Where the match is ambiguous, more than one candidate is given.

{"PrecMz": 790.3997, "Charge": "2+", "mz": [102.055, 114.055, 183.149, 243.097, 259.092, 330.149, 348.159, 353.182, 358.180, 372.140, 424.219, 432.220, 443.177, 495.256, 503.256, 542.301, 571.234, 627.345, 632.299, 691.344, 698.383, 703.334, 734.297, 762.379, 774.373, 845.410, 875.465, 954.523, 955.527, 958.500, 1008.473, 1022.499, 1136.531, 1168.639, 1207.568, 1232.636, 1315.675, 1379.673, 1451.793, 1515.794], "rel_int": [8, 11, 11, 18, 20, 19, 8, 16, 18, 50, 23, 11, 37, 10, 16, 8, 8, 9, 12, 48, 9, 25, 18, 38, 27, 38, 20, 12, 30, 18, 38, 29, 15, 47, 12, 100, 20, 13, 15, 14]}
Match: ISMPIM[Dioxidation]IAPTAM[Oxidation]QK
Confidence: uncertain, 40%
Peak annotations: b5 at 542.30, y6-CH4SO at 627.35, y6 at 691.34, y7-CH4SO at 698.38, y7 at 762.38, y8 at 875.47, y12-CH4SO at 1315.68, y12 at 1379.67

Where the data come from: Sample: Nicotiana benthamiana. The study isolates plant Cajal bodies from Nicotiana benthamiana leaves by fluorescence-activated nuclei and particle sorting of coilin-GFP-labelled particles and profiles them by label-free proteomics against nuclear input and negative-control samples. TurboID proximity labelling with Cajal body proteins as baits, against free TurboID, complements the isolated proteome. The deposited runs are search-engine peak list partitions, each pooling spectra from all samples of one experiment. Conditions of this sample: material: leaf nuclear fractions and isolated Cajal bodies; extract: fluorescence-activated sorted nuclei and particles, crosslink reversed; method: label-free, Orbitrap Exploris 480, top20 HCD; pooled peak list. Proteolytic enzyme: trypsin. Peaks come from MaxQuant's processed lists, in which most multiply charged fragments are given as 1+.